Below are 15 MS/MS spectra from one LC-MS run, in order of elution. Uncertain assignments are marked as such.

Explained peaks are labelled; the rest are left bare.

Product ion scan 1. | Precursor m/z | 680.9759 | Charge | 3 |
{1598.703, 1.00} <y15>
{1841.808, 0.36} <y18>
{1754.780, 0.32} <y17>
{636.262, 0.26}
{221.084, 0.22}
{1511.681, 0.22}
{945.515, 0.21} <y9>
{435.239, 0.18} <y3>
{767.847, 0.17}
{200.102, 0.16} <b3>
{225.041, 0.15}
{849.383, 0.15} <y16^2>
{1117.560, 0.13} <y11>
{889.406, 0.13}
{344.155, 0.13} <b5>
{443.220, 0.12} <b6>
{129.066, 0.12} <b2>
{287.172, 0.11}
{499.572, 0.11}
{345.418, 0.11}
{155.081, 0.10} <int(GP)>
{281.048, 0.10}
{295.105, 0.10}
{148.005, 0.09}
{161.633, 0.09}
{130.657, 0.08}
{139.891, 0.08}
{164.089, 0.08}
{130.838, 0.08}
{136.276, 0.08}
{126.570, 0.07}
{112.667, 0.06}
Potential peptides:
- AGASGVSSC[Carbamidomethyl]M[Oxidation]GDSGGPLVC[Carbamidomethyl]KK 0.90
Explained intensity: 55% | Bond coverage: 8 of 20 | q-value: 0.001 | Cleavage: one end was not made by the enzyme | Order not shown by the fragments: A1-G2, S7-M10, G11-D12, S13-V18, C19-K21

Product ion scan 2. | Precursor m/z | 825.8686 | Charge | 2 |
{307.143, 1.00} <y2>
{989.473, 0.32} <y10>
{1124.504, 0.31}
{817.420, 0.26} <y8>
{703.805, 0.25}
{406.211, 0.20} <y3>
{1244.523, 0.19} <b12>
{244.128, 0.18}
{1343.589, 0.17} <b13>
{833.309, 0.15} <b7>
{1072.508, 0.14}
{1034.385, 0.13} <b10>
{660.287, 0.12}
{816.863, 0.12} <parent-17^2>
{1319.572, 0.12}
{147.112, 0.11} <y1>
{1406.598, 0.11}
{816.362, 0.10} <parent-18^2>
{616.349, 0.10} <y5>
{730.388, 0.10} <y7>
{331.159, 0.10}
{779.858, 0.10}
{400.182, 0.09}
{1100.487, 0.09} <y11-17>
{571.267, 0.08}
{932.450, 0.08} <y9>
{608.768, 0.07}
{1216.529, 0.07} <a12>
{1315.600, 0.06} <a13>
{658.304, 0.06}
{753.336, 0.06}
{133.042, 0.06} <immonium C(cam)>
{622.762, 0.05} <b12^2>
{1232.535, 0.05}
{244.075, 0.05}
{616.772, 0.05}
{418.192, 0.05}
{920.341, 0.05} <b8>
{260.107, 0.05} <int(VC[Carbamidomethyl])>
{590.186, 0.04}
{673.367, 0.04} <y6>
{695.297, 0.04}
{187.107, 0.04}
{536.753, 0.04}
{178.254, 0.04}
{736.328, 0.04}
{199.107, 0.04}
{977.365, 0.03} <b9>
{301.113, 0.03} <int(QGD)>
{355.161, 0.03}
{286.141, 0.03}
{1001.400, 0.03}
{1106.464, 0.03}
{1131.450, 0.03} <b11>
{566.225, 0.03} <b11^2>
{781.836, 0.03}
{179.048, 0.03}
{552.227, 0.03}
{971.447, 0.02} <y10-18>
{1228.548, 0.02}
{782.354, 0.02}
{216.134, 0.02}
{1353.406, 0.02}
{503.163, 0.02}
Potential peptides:
- RDTC[Carbamidomethyl]QGDSGGPLVC[Carbamidomethyl]K at M+1 0.90
Explained intensity: 59% | Bond coverage: 10 of 14 | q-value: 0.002 | Order not shown by the fragments: R1-Q5

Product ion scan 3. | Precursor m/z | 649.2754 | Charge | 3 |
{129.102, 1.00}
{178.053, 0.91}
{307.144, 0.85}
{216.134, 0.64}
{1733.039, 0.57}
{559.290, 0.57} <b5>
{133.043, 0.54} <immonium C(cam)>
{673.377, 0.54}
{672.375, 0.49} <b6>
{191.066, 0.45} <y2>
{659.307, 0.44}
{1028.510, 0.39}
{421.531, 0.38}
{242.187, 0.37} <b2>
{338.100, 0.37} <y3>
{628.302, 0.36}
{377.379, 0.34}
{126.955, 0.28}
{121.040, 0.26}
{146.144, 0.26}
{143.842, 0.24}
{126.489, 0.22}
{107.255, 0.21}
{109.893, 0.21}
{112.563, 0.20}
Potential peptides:
- IKDAMIC[Carbamidomethyl]AGASGVSSC[Carbamidomethyl]M[Oxidation]GD 0.90
Explained intensity: 25% | Bond coverage: 5 of 18 | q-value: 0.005 | Cleavage: one end was not made by the enzyme | Order not shown by the fragments: I1-K2, D3-M5, C7-C16, G18-D19

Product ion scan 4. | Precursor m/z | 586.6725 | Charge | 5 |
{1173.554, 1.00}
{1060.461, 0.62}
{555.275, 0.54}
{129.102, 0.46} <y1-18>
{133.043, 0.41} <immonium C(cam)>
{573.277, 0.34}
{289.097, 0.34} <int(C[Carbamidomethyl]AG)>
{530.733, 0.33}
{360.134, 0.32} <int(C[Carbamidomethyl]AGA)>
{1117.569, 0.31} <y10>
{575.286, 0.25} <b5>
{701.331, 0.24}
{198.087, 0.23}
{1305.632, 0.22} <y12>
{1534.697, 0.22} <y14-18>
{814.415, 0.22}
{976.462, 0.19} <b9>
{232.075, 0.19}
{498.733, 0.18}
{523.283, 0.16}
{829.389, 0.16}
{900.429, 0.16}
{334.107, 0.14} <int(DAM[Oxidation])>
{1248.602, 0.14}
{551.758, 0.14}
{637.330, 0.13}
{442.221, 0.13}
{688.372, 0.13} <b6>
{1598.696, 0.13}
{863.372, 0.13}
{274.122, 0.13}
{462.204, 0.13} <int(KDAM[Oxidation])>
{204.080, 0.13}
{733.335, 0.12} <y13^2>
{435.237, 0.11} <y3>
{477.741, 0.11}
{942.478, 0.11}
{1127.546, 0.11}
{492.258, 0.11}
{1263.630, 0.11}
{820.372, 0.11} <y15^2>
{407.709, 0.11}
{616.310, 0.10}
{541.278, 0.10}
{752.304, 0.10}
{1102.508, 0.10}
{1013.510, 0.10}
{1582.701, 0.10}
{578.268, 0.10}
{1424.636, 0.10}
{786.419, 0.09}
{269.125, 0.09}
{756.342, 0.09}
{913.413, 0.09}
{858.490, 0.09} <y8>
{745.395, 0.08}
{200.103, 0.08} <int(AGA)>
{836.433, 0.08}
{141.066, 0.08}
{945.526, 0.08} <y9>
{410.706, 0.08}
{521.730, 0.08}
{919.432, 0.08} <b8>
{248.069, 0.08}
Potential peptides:
- IKDAM[Oxidation]IC[Carbamidomethyl]AGASGVSSC[Carbamidomethyl]MGD[Carbamidomethyl]SGGPLVC[Carbamidomethyl]KK 0.25
- IKDAM[Oxidation]IC[Carbamidomethyl]AGASGVSSC[Carbamidomethyl]M[Carbamidomethyl]GDSGGPLVC[Carbamidomethyl]KK 0.10
The site of the modification is ambiguous.

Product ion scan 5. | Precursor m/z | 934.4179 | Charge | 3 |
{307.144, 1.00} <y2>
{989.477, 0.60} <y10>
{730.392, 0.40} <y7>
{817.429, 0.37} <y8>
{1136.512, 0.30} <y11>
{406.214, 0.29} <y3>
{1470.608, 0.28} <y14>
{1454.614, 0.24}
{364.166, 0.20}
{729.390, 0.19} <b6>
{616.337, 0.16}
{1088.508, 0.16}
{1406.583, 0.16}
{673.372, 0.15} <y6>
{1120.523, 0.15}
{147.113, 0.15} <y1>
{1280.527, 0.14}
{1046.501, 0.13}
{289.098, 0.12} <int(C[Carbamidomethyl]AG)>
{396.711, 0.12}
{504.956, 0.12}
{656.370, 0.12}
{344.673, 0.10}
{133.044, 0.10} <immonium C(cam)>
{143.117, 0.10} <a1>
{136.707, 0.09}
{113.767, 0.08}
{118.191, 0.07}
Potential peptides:
- [Carbamidomethyl]-IKDAMIC[Carbamidomethyl]AGASGVSSC[Carbamidomethyl]M[Oxidation]GDSGGPLVC[Carbamidomethyl]K 0.30
- IK[Carbamidomethyl]DAMIC[Carbamidomethyl]AGASGVSSC[Carbamidomethyl]M[Oxidation]GDSGGPLVC[Carbamidomethyl]K 0.25
- IKD[Carbamidomethyl]AMIC[Carbamidomethyl]AGASGVSSC[Carbamidomethyl]M[Oxidation]GDSGGPLVC[Carbamidomethyl]K 0.15
The site of the modification is ambiguous.

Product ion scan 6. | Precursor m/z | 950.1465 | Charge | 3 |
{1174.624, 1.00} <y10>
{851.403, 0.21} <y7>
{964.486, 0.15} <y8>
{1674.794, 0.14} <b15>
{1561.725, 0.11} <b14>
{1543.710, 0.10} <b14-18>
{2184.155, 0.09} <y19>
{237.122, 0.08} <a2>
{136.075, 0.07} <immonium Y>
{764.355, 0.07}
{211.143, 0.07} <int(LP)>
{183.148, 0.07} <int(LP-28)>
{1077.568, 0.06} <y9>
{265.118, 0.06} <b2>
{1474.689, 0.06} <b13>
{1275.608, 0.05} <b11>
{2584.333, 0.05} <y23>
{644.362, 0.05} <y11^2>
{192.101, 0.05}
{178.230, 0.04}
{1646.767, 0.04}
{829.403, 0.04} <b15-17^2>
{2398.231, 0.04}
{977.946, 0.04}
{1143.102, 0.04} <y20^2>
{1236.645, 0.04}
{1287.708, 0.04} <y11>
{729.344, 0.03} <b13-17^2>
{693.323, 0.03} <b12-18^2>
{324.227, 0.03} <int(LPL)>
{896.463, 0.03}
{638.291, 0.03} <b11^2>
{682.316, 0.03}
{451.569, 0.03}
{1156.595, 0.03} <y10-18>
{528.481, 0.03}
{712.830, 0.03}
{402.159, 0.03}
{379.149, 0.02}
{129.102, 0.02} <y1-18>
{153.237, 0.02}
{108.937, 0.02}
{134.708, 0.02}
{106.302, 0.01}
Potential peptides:
- YTNANTPDRLQ[Deamidated]QASLPLLSNTNC[Carbamidomethyl]KK 0.75

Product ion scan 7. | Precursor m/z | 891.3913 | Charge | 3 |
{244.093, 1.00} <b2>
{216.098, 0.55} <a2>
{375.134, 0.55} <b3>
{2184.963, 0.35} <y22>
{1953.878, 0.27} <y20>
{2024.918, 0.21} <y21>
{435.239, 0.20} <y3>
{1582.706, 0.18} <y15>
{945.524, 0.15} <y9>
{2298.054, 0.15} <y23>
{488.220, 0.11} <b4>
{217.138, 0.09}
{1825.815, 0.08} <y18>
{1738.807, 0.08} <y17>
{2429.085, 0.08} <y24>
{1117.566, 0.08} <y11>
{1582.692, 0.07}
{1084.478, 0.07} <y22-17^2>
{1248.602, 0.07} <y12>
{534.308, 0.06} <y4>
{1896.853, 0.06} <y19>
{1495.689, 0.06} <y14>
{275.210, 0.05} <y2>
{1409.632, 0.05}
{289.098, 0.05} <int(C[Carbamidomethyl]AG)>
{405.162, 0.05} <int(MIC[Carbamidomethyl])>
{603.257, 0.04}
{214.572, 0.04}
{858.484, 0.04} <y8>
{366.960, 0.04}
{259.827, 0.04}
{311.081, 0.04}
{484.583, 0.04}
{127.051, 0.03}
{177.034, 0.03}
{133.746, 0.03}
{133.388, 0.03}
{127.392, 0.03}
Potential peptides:
- [Carbamidomethyl]-DAMIC[Carbamidomethyl]AGASGVSSC[Carbamidomethyl]MGDSGGPLVC[Carbamidomethyl]KK 0.65
- D[Carbamidomethyl]AMIC[Carbamidomethyl]AGASGVSSC[Carbamidomethyl]MGDSGGPLVC[Carbamidomethyl]KK 0.10
The site of the modification is ambiguous.

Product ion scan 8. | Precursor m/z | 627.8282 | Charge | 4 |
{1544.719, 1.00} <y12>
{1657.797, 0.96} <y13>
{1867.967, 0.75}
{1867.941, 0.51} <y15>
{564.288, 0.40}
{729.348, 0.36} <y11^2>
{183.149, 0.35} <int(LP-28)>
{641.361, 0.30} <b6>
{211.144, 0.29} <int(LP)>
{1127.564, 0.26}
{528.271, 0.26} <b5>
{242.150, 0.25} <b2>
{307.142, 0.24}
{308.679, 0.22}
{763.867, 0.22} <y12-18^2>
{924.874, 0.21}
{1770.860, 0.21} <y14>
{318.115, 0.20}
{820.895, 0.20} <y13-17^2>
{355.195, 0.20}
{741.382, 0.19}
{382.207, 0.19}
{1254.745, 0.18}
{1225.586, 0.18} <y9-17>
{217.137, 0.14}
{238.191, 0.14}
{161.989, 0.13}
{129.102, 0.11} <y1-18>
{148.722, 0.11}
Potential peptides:
- LQQASLPLLSNTNC[Carbamidomethyl]K[Carboxymethyl]KYWGTK 0.20
- LQQASLPLLSNTNC[Carbamidomethyl]KK[Carboxymethyl]YWGTK 0.20
The site of the modification is ambiguous.

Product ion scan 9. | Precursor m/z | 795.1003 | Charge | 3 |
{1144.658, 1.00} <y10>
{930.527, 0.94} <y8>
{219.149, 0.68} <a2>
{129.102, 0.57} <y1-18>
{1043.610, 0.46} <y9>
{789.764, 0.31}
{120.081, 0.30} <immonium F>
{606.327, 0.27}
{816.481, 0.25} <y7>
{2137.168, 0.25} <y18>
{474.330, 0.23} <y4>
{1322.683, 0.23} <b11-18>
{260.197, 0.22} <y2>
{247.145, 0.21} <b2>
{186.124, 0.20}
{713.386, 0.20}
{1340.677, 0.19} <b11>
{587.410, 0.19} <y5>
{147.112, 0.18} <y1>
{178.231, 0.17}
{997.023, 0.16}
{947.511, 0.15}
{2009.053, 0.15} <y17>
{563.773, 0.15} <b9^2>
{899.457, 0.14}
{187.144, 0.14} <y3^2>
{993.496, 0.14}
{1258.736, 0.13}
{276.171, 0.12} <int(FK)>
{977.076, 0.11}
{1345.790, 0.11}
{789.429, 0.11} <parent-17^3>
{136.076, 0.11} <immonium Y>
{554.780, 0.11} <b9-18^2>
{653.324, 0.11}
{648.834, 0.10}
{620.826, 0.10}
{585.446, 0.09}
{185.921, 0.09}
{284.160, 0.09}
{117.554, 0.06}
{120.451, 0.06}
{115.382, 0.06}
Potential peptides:
- VFKNSK[Carboxymethyl]YNSLTINNDITLLK 0.45
- VFK[Carboxymethyl]NSKYNSLTINNDITLLK 0.20
The site of the modification is ambiguous.

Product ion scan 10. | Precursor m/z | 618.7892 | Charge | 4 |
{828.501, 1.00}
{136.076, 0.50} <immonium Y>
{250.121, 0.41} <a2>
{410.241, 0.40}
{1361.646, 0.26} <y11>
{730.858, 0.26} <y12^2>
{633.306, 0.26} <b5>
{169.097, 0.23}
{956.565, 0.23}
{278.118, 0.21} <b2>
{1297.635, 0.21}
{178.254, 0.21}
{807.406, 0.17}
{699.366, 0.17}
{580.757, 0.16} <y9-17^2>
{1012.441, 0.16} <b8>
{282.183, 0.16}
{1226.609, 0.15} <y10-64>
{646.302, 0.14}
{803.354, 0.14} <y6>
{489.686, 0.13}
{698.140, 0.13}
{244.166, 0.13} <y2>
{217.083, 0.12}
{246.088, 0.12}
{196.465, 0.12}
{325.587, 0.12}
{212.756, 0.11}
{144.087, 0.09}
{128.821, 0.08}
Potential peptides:
- NYINQYSEVAIQM[Oxidation]VMHM[Dioxidation]QPK 0.25
- NYINQYSEVAIQM[Oxidation]VM[Dioxidation]HMQPK 0.10
The site of the modification is ambiguous.

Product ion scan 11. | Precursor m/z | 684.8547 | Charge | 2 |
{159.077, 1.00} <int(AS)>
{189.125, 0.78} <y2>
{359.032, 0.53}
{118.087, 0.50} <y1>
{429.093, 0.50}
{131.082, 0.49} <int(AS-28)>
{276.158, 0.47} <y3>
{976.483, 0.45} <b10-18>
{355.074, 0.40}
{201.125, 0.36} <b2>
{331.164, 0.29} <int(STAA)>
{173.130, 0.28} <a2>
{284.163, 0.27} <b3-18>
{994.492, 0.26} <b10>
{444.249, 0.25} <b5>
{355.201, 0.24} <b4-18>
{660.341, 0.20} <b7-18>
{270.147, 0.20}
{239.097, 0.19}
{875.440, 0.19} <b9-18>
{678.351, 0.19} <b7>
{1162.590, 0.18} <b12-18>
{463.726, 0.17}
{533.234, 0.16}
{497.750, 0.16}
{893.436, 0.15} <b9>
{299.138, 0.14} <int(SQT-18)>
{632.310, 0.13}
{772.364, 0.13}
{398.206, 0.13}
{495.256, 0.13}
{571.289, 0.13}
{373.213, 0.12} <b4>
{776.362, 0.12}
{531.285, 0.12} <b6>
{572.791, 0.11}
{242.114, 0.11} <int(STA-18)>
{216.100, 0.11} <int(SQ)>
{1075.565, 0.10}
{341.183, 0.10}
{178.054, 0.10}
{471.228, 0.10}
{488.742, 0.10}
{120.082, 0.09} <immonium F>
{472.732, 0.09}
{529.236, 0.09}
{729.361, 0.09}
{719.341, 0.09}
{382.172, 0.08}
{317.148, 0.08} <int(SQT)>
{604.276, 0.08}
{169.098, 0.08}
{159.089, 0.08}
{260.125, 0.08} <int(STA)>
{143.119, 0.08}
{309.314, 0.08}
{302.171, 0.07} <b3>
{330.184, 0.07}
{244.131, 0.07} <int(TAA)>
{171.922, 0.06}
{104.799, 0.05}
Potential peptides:
- LSTAASFSQTVSAV 0.99
Explained intensity: 62% | Bond coverage: 11 of 13 | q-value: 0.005 | Cleavage: one end was not made by the enzyme | Order not shown by the fragments: L1-S2, S8-Q9

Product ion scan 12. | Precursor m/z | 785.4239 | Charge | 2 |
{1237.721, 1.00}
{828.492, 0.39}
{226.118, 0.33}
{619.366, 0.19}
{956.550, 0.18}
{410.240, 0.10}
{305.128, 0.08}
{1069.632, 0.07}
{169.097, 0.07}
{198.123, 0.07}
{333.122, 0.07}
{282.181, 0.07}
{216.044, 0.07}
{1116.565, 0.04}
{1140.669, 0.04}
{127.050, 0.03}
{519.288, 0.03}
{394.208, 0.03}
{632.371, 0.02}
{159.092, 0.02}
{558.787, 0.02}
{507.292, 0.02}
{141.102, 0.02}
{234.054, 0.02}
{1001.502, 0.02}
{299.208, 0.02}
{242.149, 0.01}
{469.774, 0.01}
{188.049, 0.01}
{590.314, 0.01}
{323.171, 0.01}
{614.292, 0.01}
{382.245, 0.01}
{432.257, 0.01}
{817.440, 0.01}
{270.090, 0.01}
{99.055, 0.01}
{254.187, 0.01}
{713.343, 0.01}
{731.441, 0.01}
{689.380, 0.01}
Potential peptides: none found

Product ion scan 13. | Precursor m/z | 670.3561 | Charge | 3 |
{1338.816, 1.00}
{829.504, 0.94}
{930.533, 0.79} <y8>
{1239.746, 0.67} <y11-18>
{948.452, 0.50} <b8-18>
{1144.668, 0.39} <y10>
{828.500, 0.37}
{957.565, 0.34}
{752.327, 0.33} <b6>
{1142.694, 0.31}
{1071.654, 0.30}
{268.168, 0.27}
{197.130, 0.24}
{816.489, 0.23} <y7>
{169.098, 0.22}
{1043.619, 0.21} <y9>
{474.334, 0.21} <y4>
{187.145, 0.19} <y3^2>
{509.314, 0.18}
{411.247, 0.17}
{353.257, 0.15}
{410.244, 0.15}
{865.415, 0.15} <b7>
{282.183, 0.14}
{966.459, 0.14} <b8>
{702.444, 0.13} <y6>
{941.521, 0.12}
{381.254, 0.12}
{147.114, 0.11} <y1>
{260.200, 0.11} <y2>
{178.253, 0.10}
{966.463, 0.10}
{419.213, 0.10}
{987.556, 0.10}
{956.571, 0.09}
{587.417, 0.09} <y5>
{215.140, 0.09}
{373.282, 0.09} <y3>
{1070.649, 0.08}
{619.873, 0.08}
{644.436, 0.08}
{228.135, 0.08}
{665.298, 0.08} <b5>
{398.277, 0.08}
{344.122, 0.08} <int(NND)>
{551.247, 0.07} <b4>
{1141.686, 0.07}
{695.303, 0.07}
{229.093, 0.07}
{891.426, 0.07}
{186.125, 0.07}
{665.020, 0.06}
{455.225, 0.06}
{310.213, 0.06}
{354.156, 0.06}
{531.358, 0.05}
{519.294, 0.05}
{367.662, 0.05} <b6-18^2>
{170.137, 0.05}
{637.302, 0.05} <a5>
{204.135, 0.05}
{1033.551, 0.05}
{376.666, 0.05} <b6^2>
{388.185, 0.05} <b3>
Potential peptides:
- NSK[Carboxymethyl]YNSLTINNDITLLK 0.70

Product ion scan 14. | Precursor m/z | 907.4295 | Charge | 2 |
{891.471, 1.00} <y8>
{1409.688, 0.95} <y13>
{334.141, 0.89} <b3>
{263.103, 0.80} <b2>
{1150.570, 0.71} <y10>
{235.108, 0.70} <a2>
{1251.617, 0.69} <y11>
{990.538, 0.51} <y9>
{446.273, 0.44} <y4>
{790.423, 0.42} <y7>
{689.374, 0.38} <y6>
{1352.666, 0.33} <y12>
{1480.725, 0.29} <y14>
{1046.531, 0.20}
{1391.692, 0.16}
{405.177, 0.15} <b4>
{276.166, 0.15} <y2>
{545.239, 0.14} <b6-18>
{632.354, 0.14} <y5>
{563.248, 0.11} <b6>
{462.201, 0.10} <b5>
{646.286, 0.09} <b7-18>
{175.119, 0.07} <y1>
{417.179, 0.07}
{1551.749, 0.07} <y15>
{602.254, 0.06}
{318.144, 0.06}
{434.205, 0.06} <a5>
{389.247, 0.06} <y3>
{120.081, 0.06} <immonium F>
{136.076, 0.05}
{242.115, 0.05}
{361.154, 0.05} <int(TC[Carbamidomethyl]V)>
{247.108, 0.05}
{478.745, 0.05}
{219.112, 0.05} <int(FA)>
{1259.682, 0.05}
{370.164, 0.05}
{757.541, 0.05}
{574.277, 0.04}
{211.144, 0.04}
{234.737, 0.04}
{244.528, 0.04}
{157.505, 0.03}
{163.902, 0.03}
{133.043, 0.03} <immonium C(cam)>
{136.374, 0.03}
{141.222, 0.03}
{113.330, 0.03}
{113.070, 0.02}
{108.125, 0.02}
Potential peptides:
- DFAAGTTC[Carbamidomethyl]VTTGWGLTR 0.99
Explained intensity: 88% | Bond coverage: 15 of 16 | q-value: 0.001 | Cleavage: one end was not made by the enzyme | Order not shown by the fragments: D1-F2

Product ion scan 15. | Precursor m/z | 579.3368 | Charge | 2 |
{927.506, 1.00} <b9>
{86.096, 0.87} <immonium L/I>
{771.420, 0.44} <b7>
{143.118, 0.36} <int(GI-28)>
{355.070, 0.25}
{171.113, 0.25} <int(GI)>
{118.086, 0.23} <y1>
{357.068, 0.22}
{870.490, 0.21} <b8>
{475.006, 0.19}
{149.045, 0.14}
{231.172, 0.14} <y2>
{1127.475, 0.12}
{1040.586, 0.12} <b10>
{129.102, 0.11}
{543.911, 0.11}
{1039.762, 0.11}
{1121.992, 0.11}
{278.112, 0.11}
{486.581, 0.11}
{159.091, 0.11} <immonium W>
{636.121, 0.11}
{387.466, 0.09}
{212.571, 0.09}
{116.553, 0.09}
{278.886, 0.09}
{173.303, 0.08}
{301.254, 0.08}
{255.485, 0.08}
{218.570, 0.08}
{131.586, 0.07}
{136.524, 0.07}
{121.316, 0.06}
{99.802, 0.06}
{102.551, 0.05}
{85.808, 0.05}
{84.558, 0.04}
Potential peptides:
- KNGAWTLVGIV 0.70

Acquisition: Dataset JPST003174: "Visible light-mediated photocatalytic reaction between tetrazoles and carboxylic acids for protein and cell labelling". The protein sample was treated with trypsin for digestion. MS/MS fragmentation: HCD.